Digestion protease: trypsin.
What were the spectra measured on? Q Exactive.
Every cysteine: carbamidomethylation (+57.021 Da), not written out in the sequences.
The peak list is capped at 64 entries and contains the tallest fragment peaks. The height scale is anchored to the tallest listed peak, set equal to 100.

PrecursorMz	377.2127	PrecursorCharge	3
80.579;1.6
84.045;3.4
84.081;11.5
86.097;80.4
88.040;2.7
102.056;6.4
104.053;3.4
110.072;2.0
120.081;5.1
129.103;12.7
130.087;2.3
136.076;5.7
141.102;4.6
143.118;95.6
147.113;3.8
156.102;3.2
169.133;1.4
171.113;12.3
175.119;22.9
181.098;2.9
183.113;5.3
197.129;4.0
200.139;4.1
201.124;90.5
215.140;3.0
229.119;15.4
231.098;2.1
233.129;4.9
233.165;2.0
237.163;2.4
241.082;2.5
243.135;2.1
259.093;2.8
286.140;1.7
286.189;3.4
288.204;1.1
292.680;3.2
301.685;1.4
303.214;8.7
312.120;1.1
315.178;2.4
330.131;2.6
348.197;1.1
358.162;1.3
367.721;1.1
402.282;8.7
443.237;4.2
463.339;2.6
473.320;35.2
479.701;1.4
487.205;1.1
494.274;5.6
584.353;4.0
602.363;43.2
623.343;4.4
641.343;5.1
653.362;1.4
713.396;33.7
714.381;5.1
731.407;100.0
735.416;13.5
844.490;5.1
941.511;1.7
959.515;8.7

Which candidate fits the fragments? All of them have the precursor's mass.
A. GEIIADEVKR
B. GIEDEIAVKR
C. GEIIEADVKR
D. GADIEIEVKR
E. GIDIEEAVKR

Answer: E, GIDIEEAVKR. The matched b and y ions number 3 for A, 7 for B, 3 for C, 3 for D and 12 for E.

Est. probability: 99%
Ion assignments: 84.045 is imm E-H2O | 84.081 is imm K-NH3 | 86.097 is imm L/I | 88.040 is imm D | 102.056 is imm E | 143.118 is a(2) | 171.113 is b(2) | 175.119 is y(1) | 201.124 is internal-ID-CO | 215.140 is internal-IE-CO | 229.119 is internal-ID | 231.098 is internal-EE-CO | 237.163 is y(4)^2 | 241.082 is internal-EE-H2O | 243.135 is internal-IE | 259.093 is internal-EE | 286.140 is b(3) | 286.189 is y(2)-NH3 | 292.680 is y(5)-H2O^2 | 301.685 is y(5)^2 | 303.214 is y(2) | 312.120 is internal-EEA-H2O | 330.131 is internal-EEA | 358.162 is internal-DIE | 402.282 is y(3) | 473.320 is y(4) | 487.205 is internal-DIEE | 584.353 is y(5)-H2O | 602.363 is y(5) | 713.396 is y(6)-H2O | 714.381 is y(6)-NH3 | 731.407 is y(6) | 844.490 is y(7) | 941.511 is y(8)-H2O | 959.515 is y(8)